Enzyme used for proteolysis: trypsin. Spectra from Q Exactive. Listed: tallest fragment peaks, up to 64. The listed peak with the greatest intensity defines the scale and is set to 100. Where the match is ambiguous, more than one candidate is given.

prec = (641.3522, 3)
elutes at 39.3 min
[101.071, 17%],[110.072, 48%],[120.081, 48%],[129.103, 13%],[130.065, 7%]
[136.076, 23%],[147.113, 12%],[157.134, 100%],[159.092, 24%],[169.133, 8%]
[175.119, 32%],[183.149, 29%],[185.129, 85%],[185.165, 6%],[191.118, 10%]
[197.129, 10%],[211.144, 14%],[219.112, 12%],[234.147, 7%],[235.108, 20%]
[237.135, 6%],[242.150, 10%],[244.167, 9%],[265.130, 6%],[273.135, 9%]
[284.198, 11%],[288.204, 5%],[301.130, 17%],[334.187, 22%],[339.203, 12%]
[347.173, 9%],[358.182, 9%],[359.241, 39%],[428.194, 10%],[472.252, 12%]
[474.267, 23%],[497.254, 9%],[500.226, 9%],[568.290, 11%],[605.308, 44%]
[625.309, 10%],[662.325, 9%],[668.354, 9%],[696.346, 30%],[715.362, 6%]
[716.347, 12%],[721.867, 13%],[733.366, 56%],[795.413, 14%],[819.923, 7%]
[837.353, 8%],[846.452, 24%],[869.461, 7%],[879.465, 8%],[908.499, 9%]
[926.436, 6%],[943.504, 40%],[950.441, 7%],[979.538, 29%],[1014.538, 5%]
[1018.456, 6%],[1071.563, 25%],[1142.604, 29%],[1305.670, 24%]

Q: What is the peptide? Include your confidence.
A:
- AIVPVHYAGAPLQMDALR	99%

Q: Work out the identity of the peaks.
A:
175.12: y1 +R
288.20: y2 +L
359.24: y3 +A
474.27: y4 +D
605.31: y5 +M
733.37: y6 +Q
846.45: y7 +L
943.50: y8 +P
472.25: y8^2
1014.54: y9 +A
1071.56: y10 +G
1142.60: y11 +A
1305.67: y12 +Y
721.87: y13^2 +H
819.92: y15^2 +PV
869.46: y16^2 +V
185.13: b2 +AI
284.20: b3 +V
908.50: b9
979.54: b10 +A
715.36: y6-18
716.35: y6-17
358.18: y6-18^2
157.13: a2
169.13: int VP-28
183.15: int PL-28
197.13: int VP
211.14: int PL
235.11: int YA
237.14: int VH
242.15: int LQ
273.14: int HY-28
301.13: int HY
334.19: int PVH
339.20: int PLQ
497.25: int PVHY
568.29: int PVHYA
625.31: int PVHYAG
101.07: imm(Q)
110.07: imm(H)
136.08: imm(Y)

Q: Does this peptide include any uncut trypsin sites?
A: It has none.